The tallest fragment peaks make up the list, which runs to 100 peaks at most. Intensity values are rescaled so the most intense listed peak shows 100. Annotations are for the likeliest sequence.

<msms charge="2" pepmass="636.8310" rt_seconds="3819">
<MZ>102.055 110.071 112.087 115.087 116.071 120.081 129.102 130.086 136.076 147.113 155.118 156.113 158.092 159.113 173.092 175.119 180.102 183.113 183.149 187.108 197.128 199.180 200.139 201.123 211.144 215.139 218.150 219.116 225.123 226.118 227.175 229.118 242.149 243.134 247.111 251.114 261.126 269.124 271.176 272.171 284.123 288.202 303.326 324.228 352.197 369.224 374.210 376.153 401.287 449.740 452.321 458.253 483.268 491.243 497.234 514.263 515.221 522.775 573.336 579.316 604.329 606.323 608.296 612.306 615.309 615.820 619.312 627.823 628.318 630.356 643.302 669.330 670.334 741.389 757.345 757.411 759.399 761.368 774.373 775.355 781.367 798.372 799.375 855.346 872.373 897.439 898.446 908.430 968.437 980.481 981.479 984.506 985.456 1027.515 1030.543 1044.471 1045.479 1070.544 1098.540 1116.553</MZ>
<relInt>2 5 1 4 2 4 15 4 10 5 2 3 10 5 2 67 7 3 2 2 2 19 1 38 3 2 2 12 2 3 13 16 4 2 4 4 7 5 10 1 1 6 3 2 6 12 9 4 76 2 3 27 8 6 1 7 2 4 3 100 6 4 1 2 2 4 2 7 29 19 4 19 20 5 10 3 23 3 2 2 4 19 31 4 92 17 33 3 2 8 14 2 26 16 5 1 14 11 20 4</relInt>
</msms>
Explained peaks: y(1) = 175.119, y(2) = 288.202, y(3) = 401.287, y(5) = 573.336, y(6) = 630.356, y(7) = 759.399, y(8)++ = 458.253, y(9)++ = 522.775, y(10)++ = 579.316, b(2) = 229.118, b(4) = 514.263, b(5) = 643.302, b(7) = 757.345, b(8) = 872.373, b(9) = 985.456, b(10) = 1098.540, y(1)-NH3 = 158.092, y(2)-NH3 = 271.176, y(7)-H2O = 741.389, y(8)-NH3++ = 449.740, y(9)-NH3 = 1027.515, b(4)-NH3 = 497.234, b(8)-NH3 = 855.346, b(9)-NH3 = 968.437, a(2) = 201.123, a(5) = 615.309, a(10) = 1070.544, precursor-H2O++ = 627.823, precursor-NH3++ = 628.318, IL-CO internal = 199.180, LE-CO internal = 215.139, LE-H2O internal = 225.123, IL internal = 227.175, LE internal = 243.134, imm(E) = 102.055, imm(R-NH3) = 112.087
Candidate: DLEREGGDILR - very high
PTMs: none | Chemical formula: C52H89N17O20 | Monoisotopic mass: 1271.6470 Da | Backbone bonds with an ion: 10 of 10 | Neutral mass: 1271.647 Da | Residues whose order the peaks leave open: none

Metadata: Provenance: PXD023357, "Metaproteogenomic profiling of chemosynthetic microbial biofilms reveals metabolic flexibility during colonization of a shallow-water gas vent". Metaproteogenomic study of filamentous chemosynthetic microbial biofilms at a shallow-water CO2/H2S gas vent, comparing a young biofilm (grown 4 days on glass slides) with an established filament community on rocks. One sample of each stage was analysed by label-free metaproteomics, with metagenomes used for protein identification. Proteins extracted in Laemmli buffer with DTT, sonication, 95 °C, then urea; SDS-PAGE in-gel tryptic digest; label-free nanoLC-MS/MS on C18 with Q Exactive HF, data-dependent top-20 HCD; X!Tandem search against metagenomes. Experimental condition: organism: microbial mat metagenome (Epsilon- and Gammaproteobacteria); material: filamentous microbial biofilm; setting: shallow-water marine gas vent, about 3 m depth; extract: total protein, Laemmli buffer and urea, in-gel trypsin digest; method: label-free nanoLC-MS/MS, C18, Q Exactive HF, data-dependent acquisition. The digestion used trypsin.